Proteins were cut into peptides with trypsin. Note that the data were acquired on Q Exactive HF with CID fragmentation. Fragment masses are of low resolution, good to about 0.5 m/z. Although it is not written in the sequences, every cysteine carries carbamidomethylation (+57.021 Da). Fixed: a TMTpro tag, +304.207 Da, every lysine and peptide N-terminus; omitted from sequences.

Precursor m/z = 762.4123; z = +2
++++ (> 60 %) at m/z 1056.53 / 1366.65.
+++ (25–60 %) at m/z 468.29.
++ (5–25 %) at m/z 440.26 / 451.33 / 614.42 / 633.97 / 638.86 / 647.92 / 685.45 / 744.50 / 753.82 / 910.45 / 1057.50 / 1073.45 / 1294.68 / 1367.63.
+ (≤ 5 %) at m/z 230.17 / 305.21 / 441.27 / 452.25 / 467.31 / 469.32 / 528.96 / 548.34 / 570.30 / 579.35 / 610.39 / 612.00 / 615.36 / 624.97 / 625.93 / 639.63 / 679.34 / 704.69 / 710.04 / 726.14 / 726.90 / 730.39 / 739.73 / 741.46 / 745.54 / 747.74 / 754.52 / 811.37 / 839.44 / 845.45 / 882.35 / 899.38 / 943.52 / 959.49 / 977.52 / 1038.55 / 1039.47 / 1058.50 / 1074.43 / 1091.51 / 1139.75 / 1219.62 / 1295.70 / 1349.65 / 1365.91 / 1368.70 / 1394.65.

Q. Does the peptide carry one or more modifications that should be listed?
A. No reportable modification.

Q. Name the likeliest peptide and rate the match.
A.
* YPNCAYK (prob. 0.99)

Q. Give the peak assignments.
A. 440.26 [a1+], 451.33 [y1+], 452.25 [y1+ 13C], 468.29 [b1+], 469.32 [b1+ 13C], 528.96 [y6++], 614.42 [y2+], 615.36 [y2+ 13C], 679.34 [b3+], 685.45 [y3+], 839.44 [b4+], 845.45 [y4+], 910.45 [b5+], 959.49 [y5+], 1039.47 [y6-NH3+], 1056.53 [y6+], 1057.50 [y6+ 13C], 1073.45 [b6+], 1074.43 [b6+ 13C]

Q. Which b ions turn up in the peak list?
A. b1, b3, b4, b5 and b6.

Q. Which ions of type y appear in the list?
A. y1, y2, y3, y4, y5 and y6.

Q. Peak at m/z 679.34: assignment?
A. The signal at m/z 679.34 is annotated b3+: the first 3 residues (YPN), charge 1+.